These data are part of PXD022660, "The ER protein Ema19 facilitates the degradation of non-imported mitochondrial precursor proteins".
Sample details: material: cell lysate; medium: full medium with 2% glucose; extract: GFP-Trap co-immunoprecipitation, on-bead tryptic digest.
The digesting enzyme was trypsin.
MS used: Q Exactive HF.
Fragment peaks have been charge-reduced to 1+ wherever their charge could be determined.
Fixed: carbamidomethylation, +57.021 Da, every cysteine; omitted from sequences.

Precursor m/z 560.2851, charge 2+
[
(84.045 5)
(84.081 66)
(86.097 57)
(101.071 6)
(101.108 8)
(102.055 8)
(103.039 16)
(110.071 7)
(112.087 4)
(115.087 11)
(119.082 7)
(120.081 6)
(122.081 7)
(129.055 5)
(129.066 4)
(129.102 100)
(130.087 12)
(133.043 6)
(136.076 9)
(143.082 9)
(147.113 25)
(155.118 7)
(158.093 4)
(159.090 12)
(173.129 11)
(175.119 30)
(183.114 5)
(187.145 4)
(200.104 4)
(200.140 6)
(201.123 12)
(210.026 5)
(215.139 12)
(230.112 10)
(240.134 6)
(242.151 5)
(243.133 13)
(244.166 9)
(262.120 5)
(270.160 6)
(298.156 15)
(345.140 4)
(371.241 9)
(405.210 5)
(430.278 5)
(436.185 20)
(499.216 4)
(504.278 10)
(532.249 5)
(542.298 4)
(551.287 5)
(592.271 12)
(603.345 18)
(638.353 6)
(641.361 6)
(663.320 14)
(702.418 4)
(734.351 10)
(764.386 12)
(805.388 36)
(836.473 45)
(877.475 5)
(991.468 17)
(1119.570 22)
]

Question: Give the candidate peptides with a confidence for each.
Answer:
1) KWAAAGVCEK, probability 99%

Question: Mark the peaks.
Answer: 84.045 (immonium E-H2O) | 84.081 (immonium K-NH3) | 101.108 (a1) | 102.055 (immonium E) | 129.102 (y1-H2O) | 130.087 (y1-NH3) | 133.043 (immonium C(cam)) | 147.113 (y1) | 159.090 (immonium W) | 200.104 (int(AAG)) | 298.156 (b2-NH3) | 436.185 (y3) | 592.271 (y5) | 663.320 (y6) | 734.351 (y7) | 805.388 (y8) | 991.468 (y9)

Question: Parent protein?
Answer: Large ribosomal subunit protein eL14B (RPL14B, P38754, Saccharomyces cerevisiae), residues 84 to 93.

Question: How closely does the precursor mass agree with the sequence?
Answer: theoretical_mz=560.2844; error=+1.2 ppm.

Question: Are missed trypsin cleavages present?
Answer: 1, located after K1.

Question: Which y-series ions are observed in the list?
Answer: y1, y3, y5, y6, y7, y8 and y9.